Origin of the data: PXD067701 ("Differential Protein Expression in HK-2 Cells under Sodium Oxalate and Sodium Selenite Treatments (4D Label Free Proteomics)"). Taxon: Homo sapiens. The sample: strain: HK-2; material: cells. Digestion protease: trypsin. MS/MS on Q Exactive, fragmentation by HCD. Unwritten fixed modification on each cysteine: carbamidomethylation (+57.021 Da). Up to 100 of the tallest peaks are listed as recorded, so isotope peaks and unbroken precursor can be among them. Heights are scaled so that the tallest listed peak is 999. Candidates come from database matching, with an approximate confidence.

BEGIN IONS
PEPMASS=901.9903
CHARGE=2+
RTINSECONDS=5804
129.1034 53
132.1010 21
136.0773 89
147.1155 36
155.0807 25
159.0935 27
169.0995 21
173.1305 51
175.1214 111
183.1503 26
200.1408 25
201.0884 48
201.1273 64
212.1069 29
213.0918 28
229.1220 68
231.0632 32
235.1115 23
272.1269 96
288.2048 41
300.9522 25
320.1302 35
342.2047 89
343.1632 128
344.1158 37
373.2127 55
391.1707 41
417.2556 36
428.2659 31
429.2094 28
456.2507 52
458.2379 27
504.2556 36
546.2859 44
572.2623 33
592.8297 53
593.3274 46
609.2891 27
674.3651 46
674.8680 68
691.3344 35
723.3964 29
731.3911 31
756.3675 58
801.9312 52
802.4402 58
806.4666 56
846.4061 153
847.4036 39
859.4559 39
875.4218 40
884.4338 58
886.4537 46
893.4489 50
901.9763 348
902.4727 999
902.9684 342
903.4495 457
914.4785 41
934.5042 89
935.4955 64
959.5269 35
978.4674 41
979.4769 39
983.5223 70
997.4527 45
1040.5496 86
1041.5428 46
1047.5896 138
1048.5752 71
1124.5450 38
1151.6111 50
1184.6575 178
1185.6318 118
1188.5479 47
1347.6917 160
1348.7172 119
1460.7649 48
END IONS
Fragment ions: 136.0773 Imm-Y, 175.1214 y1, 201.0884 b2, 272.1269 b3, 288.2048 y2, 343.1632 b4, 417.2556 y3, 456.2507 b5, 546.2859 y4, 592.8297 y9^2, 593.3274 y9^2+i, 674.3651 y10^2, 674.8680 y10^2+i, 756.3675 b7, 801.9312 y13^2, 802.4402 y13^2+i, 893.4489 prec-NH3^2, 901.9763 prec^2, 934.5042 y7, 1047.5896 y8, 1184.6575 y9, 1347.6917 y10, 1460.7649 y11
Top hit: AEAAIYHLQLFEELR (99%)
Mods: none
Precursor mass error: +16.5 ppm
Share of listed intensity explained: 32%
Bonds covered: 11 of 14
Neutral mass: 1801.966 Da
Termini: one end was not made by the enzyme